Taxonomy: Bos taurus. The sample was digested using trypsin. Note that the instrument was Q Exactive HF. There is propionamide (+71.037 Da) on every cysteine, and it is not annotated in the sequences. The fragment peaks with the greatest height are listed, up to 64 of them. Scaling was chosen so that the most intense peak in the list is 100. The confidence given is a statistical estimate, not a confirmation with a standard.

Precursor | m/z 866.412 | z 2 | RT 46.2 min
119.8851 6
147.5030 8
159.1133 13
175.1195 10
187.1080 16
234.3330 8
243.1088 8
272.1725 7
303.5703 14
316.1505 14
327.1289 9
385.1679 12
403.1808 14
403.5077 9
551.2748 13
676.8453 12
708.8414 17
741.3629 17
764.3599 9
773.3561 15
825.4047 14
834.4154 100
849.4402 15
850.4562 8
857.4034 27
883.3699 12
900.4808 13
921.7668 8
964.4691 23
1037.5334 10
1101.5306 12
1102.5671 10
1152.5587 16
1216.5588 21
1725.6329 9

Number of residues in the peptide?
The peptide is 15 residues long.

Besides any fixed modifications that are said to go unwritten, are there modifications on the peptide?
Yes, record oxidation on M13.

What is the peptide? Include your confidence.
SVESLDHDSVVEM(ox)IR
Chance of being right: 0.99
Competing matches: nothing close

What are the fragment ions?
* 159.1133 = a(2)+
* 175.1195 = y(1)+
* 187.1080 = b(2)+
* 316.1505 = b(3)+
* 385.1679 = b(4)-H2O+
* 403.1808 = b(4)+
* 551.2748 = y(9)++
* 676.8453 = y(12)-CH4SO++
* 708.8414 = y(12)++
* 741.3629 = y(13)-CH4SO++
* 764.3599 = y(13)-H2O++
* 773.3561 = y(13)++
* 834.4154 = parent-CH4SO++
* 849.4402 = y(7)+
* 857.4034 = parent-H2O++
* 883.3699 = b(8)+
* 900.4808 = y(8)-CH4SO+
* 964.4691 = y(8)+
* 1037.5334 = y(9)-CH4SO+
* 1101.5306 = y(9)+
* 1152.5587 = y(10)-CH4SO+
* 1216.5588 = y(10)+

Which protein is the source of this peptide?
Na(+)/H(+) exchange regulatory cofactor NHE-RF3 (PDZK1, Q3T0X8), residues 294 to 308.

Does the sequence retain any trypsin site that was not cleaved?
No missed cleavages.